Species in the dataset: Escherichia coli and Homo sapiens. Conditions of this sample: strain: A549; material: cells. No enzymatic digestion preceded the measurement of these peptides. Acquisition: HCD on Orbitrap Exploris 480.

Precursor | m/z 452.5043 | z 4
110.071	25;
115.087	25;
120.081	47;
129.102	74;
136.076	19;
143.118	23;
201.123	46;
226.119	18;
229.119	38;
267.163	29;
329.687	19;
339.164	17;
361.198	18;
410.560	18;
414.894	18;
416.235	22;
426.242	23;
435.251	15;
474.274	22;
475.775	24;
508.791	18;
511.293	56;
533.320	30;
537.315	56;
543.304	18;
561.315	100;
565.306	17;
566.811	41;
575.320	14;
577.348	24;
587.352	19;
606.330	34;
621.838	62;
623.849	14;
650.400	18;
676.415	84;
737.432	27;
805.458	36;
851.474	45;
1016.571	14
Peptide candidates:
#1 GFRLSPQAVNSIAKRY, very high, 99%
Error: -1.1 ppm | Intensity explained: 52% | Cleavages seen: 9 of 15 | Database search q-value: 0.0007 | Source protein: Sorcin (SRI, P30626) | Location: 133-148 | Precursor neutral mass: 1805.988 Da | Residues whose order the peaks leave open: G1-R3, L4-S5, A13-Y16
Peaks accounted for: 537.315 y(4); 650.400 y(5); 737.432 y(6); 851.474 y(7); 426.242 y(7)²⁺; 475.775 y(8)²⁺; 511.293 y(9)²⁺; 575.320 y(10)²⁺; 623.849 y(11)²⁺; 416.235 y(11)³⁺; 361.198 b(3); 561.315 b(5); 329.687 b(6)²⁺; 566.811 y(10)-NH3²⁺; 543.304 b(5)-H2O; 533.320 a(5); 201.123 internal-LS; 226.119 internal-PQ; 120.081 Imm-F; 136.076 Imm-Y